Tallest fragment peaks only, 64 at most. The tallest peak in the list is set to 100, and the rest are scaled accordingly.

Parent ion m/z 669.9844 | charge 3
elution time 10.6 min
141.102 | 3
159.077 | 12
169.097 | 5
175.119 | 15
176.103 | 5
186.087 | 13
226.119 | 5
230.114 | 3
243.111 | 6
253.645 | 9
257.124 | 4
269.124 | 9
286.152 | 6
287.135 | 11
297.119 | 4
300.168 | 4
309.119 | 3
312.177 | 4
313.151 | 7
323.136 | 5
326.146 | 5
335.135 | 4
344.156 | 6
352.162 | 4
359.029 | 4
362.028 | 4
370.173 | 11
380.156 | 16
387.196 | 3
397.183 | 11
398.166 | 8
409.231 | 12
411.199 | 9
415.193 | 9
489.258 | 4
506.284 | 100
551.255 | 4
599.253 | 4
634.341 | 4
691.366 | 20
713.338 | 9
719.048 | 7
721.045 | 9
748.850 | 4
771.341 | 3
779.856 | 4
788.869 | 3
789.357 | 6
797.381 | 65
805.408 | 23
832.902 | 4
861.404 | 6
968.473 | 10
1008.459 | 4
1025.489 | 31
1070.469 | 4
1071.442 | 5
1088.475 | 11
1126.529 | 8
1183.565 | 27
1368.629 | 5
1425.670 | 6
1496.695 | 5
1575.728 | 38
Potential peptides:
1) TGQGAPAGGQGTGYNGQPPHR (0.99)
Elemental formula: C83H126N30O29 | Monoisotopic mass: 2006.9307 Da | Intensity explained: 80% | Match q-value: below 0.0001 | Observed mass: 2006.931 Da | Stretches of unproven order: T1-G2, G9-Q10
Ions assigned:
int(AP-CO): 141.102
b2: 159.077
int(AP): 169.097
y1: 175.119
int(GQ): 186.087
int(QP): 226.119
int(GQG): 243.111
y4++: 253.645
int(QGA): 257.124
b3-H2O: 269.124
b3: 287.135
y2: 312.177
b4-H2O: 326.146
int(GYN): 335.135
b4: 344.156
a5: 387.196
b5-H2O: 397.183
b5-NH3: 398.166
y3: 409.231
int(PAGGQ): 411.199
b5: 415.193
y4-NH3: 489.258
y4: 506.284
y5: 634.341
y6: 691.366
y14++: 713.338
y15++: 748.850
y16-NH3++: 788.869
y16++: 797.381
y7: 805.408
y17++: 832.902
y18++: 861.404
y8: 968.473
y9-NH3: 1008.459
y9: 1025.489
y10: 1126.529
y11: 1183.565
y13: 1368.629
y14: 1425.670
y15: 1496.695
y16-H2O: 1575.728

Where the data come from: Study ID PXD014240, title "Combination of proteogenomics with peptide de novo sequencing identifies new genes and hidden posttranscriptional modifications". The biological material was derived from Sordaria macrospora. Sample details: strain: R19027 (wild type); genotype: wild type; genome: PRJNA391581; material: mycelium; time: 7 days; medium: BMM liquid medium; method: trypsin digestion, pH 8. Digestion: trypsin.